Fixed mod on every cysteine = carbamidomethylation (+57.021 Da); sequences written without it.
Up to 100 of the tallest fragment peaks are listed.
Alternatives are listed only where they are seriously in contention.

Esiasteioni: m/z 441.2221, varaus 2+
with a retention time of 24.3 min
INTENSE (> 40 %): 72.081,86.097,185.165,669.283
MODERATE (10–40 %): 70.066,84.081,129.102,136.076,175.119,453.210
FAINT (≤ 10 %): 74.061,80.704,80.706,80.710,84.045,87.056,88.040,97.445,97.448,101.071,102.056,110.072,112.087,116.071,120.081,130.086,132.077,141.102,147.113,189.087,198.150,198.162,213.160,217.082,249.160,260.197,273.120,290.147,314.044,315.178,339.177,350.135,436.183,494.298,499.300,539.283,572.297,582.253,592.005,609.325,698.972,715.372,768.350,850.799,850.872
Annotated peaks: y1 175.12; y2 290.15; y3 453.21; y4 582.25; y5 669.28; y6 768.35; b2 213.16; y2-NH3 273.12; y3-NH3 436.18; a2 185.17; internal SE-CO 189.09; internal SE 217.08; immonium V 72.08; immonium E-H2O 84.05; immonium L/I 86.10; immonium D 88.04; immonium E 102.06; immonium R-NH3 112.09; immonium Y 136.08
Candidate: LVSEYDR
Certainty: very strong, 99%
PTMs: none
Monoisotopic mass: 880.4290 Da
Precursor error: +0.7 ppm
Backbone bonds with an ion: 6 of 6
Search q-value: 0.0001
Observed mass: 880.430 Da
Order not shown by the fragments: none

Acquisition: Sampled organism(s): Schistosoma mansoni. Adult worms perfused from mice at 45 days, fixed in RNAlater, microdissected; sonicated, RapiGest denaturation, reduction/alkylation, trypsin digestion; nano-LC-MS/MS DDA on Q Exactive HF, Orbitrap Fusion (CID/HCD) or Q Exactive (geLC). Conditions of this sample: material: esophageal fragment; time: adult, 45 days after mouse infection. The protein sample was treated with trypsin for digestion.